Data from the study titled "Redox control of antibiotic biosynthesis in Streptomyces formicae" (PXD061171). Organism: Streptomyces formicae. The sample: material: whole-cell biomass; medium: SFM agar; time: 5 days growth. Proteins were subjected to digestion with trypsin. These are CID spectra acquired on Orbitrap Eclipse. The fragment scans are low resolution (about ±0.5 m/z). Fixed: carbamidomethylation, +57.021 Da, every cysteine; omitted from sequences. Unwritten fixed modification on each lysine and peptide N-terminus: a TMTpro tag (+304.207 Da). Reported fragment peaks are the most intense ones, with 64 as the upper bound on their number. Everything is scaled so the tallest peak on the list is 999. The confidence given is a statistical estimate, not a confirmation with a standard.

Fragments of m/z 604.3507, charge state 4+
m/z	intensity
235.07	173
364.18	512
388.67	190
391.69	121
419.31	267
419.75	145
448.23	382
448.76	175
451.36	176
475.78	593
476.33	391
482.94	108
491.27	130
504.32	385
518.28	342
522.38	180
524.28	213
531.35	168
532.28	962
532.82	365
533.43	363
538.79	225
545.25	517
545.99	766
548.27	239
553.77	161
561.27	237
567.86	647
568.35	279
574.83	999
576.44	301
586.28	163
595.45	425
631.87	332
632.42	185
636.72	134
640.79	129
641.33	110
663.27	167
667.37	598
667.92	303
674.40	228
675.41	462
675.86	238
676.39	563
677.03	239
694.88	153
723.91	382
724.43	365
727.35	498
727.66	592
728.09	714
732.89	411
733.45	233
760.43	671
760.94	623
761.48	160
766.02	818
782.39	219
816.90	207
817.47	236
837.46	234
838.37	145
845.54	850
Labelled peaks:
- y2+, 235.07
- y3+, 667.37
- y4+, 782.39
- y9++, 640.79
- y10++, 676.39
- y11++, 732.89
- b2+, 504.32
- b4+, 674.40
- b5+, 837.46
- b8++, 567.86
- b9++, 631.87
- b10++, 675.41
- b12++, 760.43
- b13++, 816.90
- a2+, 476.33
- b5+ isotope, 838.37
Peptide call: AQLGYLIAQSGILDKDT
Conf.: 0.99
Mods: only the fixed ones; Calculated mass: 2413.3714 Da; Share of listed intensity explained: 26%; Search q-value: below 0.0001; Precursor neutral mass: 2413.374 Da; Stretches of unproven order: A1-Q2, L3-G4, G11-I12, D16-T17